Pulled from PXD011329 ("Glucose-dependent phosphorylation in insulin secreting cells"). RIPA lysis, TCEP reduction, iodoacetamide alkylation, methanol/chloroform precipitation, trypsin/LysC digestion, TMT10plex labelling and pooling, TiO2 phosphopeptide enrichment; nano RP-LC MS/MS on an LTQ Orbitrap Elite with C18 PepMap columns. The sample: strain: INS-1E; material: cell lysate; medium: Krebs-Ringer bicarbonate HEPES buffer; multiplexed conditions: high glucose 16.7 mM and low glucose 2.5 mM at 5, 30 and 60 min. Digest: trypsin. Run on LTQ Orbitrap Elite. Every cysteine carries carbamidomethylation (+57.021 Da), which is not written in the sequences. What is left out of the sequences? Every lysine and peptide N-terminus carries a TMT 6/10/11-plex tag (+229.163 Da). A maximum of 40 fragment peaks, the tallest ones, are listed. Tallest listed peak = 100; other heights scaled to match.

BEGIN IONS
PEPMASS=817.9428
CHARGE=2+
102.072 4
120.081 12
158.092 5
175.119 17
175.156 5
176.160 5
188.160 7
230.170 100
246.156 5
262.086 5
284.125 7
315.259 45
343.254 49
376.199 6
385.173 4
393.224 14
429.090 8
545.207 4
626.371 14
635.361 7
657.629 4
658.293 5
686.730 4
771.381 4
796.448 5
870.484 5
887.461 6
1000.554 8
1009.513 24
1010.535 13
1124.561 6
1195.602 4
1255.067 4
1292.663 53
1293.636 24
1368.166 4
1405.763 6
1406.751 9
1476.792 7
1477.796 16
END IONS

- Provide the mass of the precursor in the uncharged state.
  Applying (m/z − 1.00728) × 2 yields 1633.871 Da.

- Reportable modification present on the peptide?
  Modifications to report: none.

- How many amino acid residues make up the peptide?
  It contains 12 residues.

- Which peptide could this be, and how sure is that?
  LPADTCLLEFAR (confidence 99%)

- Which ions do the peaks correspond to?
  120.081 (F immonium) | 158.092 (y1-NH3) | 175.119 (y1) | 230.170 (tag ion) | 246.156 (y2) | 284.125 (int PAD) | 315.259 (a1) | 343.254 (b1) | 376.199 (y3-NH3) | 385.173 (int PADT) | 393.224 (y3) | 626.371 (b4) | 1009.513 (y8)